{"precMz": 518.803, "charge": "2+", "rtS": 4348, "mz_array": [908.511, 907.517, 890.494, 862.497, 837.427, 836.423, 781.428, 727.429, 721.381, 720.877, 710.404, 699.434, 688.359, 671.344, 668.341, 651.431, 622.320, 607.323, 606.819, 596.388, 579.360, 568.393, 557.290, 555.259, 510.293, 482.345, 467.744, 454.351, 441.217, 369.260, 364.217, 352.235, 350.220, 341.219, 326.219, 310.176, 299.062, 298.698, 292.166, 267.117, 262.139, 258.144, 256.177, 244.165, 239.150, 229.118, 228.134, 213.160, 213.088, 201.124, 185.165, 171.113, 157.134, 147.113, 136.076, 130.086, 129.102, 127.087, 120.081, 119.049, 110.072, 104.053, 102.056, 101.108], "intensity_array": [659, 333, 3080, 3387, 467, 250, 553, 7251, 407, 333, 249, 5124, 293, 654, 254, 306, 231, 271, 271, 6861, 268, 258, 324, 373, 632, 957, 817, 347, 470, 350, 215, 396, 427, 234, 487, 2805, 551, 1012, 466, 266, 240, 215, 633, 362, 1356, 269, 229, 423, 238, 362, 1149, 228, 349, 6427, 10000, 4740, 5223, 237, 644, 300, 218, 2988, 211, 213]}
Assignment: VRIINMYK, probability 0.99
Mods: none | Protein match: Aldehyde oxidase (AOX1, Q06278) | Position in protein: 950-957 | Taxon: Homo sapiens | Observed mass: 1035.591 Da | Order not shown by the fragments: V1-R2
Assigned peaks: imm. K = 101.11, imm. M = 104.05, y_1-H2O = 129.10, y_1-NH3 = 130.09, imm. Y = 136.08, y_1 = 147.11, int(IN) = 228.13, b_2-NH3 = 239.15, b_2 = 256.18, y_2-H2O = 292.17, b_5 2+ = 298.70, y_2 = 310.18, int(IIN) = 341.22, b_3-NH3 = 352.24, b_6 2+ = 364.22, b_3 = 369.26, y_3 = 441.22, a_4 = 454.35, b_4 = 482.35, precursor-NH3 2+ = 510.29, y_4 = 555.26, a_5 = 568.39, b_5-NH3 = 579.36, b_5 = 596.39, y_5 = 668.34, a_6 = 699.43, b_6-NH3 = 710.40, b_6 = 727.43, y_6 = 781.43, a_7 = 862.50, b_7 = 890.49

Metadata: Sample organism: Homo sapiens. The sample: method: Q Exactive, LC-MS/MS. Enzyme: trypsin. Peptide fragmentation: HCD.